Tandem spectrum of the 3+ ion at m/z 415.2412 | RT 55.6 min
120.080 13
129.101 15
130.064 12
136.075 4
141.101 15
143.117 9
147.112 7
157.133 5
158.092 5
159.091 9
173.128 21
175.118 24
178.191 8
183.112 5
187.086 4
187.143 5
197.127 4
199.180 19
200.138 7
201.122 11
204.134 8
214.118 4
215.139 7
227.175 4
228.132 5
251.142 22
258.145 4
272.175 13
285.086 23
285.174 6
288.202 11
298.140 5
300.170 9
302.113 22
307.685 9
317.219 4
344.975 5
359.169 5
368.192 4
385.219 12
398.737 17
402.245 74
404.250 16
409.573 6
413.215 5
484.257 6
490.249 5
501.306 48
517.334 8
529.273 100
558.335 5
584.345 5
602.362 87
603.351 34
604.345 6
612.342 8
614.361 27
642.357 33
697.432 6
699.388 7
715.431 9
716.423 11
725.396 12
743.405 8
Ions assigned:
m/z 175.118: y1
m/z 288.202: y2
m/z 402.245: y3
m/z 602.362: y5
m/z 359.169: b3
m/z 529.273: b5
m/z 642.357: b6
m/z 743.405: b7
m/z 158.092: y1-17
m/z 385.219: y3-17
m/z 584.345: y5-18
m/z 697.432: y6-18
m/z 725.396: b7-18
m/z 614.361: a6
m/z 173.128: TV-28 internal
m/z 183.112: TV-18 internal
m/z 187.143: LT-28 internal
m/z 197.127: LT-18 internal
m/z 199.180: LL-28 internal
m/z 200.138: NL-28 internal
m/z 201.122: TV internal
m/z 214.118: VN internal
m/z 215.139: LT internal
m/z 227.175: LL internal
m/z 228.132: NL internal
Suggested sequence: SRDGLLTVNLR, 99%
Elemental formula: C52H94N18O17
Protein match: Pleckstrin homology domain-containing family B member 1 (PLEKHB1, Q9UF11)
Residues: 91-101
Taxon: Homo sapiens

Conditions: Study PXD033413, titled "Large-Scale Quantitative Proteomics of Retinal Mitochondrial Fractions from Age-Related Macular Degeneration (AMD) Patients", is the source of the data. This sample is of Homo sapiens origin. The sample: material: retinal pigment epithelium, organelle-enriched fraction; clinical group: no AMD (Minnesota Grading System stage 1). Enzyme used for proteolysis: trypsin. Mass spectrometer: Orbitrap Fusion Lumos.